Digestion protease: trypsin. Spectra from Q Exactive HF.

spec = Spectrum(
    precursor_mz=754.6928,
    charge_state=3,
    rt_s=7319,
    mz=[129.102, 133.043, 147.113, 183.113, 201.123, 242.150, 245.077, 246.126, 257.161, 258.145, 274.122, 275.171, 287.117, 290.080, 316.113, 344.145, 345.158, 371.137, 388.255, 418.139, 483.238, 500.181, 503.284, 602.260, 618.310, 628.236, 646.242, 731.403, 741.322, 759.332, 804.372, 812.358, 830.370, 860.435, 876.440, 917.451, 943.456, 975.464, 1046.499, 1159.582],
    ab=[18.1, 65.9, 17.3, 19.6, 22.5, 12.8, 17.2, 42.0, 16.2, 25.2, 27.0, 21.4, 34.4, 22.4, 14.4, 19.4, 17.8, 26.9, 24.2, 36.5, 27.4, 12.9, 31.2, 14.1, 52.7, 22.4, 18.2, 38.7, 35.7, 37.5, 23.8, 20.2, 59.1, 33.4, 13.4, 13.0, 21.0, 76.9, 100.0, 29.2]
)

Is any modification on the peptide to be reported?
Yes, this peptide has carbamidomethylation on C3 and carbamidomethylation on C9.

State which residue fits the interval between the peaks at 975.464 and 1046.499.
The spacing comes out at 71.035. That corresponds to alanine (A), residue mass 71.037.

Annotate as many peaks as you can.
| m/z | ion |
|---|---|
| 129.102 | y1-H2O |
| 133.043 | immonium C(cam) |
| 147.113 | y1 |
| 201.123 | a2 |
| 242.150 | QL internal |
| 245.077 | DE internal |
| 246.126 | LC[Carbamidomethyl]-CO internal |
| 257.161 | y2-H2O |
| 258.145 | y2-NH3 |
| 274.122 | LC[Carbamidomethyl] internal |
| 275.171 | y2 |
| 290.080 | C[Carbamidomethyl]E internal |
| 316.113 | ADE internal |
| 344.145 | IDD internal |
| 345.158 | ALC[Carbamidomethyl] internal |
| 371.137 | b3-H2O |
| 388.255 | y3 |
| 418.139 | C[Carbamidomethyl]EQ internal |
| 500.181 | b4-H2O |
| 503.284 | y4 |
| 618.310 | y5 |
| 628.236 | b5-H2O |
| 741.322 | b6-H2O |
| 759.332 | b6 |
| 812.358 | b7-H2O |
| 830.370 | b7 |
| 860.435 | y7 |
| 943.456 | b8 |
| 975.464 | y8 |
| 1046.499 | y9 |
| 1159.582 | y10 |

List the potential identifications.
EVC[Carbamidomethyl]EQLALC[Carbamidomethyl]IADEIDDLQK
Confidence: very high
Close rivals: -

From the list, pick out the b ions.
b6, b7 and b8.

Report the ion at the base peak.
The peak at m/z 1046.499 is y9: the last 9 residues (ADEIDDLQK), charge 1+.

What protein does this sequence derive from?
5-methyltetrahydropteroyltriglutamate--homocysteine S-methyltransferase (metE, A0AAI8QHW5), residues 571 to 589.